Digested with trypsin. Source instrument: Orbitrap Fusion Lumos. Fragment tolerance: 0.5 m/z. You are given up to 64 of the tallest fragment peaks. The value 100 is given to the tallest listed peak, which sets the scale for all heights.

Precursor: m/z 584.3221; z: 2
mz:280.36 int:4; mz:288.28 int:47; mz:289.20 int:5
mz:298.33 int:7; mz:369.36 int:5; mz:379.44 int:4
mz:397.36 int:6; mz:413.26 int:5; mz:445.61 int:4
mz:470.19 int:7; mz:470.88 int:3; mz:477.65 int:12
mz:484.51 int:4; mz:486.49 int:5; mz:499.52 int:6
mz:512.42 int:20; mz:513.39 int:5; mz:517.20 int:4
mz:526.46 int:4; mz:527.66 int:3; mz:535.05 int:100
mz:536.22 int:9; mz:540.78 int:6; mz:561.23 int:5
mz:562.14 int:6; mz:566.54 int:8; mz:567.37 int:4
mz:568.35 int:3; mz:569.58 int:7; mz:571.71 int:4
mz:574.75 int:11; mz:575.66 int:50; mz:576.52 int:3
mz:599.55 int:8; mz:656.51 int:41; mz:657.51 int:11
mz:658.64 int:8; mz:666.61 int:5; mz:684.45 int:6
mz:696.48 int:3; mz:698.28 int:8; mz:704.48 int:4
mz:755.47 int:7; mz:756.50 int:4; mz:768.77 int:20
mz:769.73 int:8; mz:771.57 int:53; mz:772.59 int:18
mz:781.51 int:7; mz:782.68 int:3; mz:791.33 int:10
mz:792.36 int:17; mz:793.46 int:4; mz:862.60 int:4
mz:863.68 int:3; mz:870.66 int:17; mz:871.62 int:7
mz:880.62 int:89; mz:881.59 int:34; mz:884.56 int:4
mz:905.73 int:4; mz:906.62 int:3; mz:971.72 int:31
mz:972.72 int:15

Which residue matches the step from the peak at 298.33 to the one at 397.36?
It works out to 99.03, which fits valine (V) (residue mass 99.07).

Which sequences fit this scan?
{"VPTVDGPVDLR": "confident"}

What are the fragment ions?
{"535.05": "y10(2+)", "880.62": "b9", "771.57": "y7", "575.66": "parent-H2O(2+)", "288.28": "y2", "656.51": "y6", "881.59": "b9 13C", "971.72": "y9", "512.42": "b5", "772.59": "y7 13C", "870.66": "y8", "972.72": "y9 13C", "477.65": "y9-H2O(2+)", "657.51": "y6 13C", "599.55": "y5", "298.33": "b3", "569.58": "b6", "871.62": "y8 13C", "397.36": "b4", "666.61": "b7", "513.39": "b5 13C", "369.36": "a4", "280.36": "b3-H2O", "862.60": "b9-H2O", "379.44": "b4-H2O"}

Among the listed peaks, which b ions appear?
b3, b4, b5, b6, b7 and b9.

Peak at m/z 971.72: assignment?
The peak at m/z 971.72 comes from y9, that is, the last 9 residues (TVDGPVDLR), charge 1+.

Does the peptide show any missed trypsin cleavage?
Count: 0.